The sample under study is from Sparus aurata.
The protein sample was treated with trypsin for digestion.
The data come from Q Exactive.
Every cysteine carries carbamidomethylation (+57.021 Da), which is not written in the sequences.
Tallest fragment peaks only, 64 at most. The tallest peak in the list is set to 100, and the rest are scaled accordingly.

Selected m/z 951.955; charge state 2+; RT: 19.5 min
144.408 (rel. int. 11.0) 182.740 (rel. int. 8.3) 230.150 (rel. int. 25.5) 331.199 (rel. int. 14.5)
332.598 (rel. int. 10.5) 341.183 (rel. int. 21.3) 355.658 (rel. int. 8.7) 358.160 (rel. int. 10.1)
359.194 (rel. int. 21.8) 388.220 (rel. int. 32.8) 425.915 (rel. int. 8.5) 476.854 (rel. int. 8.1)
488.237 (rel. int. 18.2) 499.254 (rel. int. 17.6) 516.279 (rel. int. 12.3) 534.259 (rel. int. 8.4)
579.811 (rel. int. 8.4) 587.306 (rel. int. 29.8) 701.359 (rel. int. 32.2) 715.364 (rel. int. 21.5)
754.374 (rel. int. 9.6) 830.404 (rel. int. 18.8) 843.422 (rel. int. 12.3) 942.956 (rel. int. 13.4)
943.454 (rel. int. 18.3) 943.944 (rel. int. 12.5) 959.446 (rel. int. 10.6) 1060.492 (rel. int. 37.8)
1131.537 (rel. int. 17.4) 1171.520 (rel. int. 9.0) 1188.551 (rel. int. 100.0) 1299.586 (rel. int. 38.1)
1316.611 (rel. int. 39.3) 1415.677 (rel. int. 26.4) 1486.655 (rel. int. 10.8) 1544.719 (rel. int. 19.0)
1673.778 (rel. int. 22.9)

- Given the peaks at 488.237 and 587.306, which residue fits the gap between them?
  Observed 99.069, residue mass 99.068, matched to valine (V).

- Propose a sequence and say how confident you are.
  TKEEVQGATEEGQQGPSK (firm)

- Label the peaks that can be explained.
  230.150 → b2
331.199 → y3
341.183 → b3-H2O
358.160 → EEV internal
359.194 → b3
388.220 → y4
488.237 → b4
499.254 → y5-NH3
516.279 → y5
587.306 → b5
701.359 → y7
715.364 → b6
754.374 → b7-H2O
830.404 → y8
843.422 → b8
942.956 → parent-H2O 2+
943.454 → parent-H2O 2+ M+1
959.446 → y9
1060.492 → y10
1131.537 → y11
1171.520 → y12-NH3
1188.551 → y12
1299.586 → y13-NH3
1316.611 → y13
1415.677 → y14
1544.719 → y15
1673.778 → y16

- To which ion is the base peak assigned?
  The ion observed at m/z 1188.551 is y12. It represents the last 12 residues (GATEEGQQGPSK), charge 1+.

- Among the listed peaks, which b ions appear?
  b2, b3, b4, b5, b6 and b8.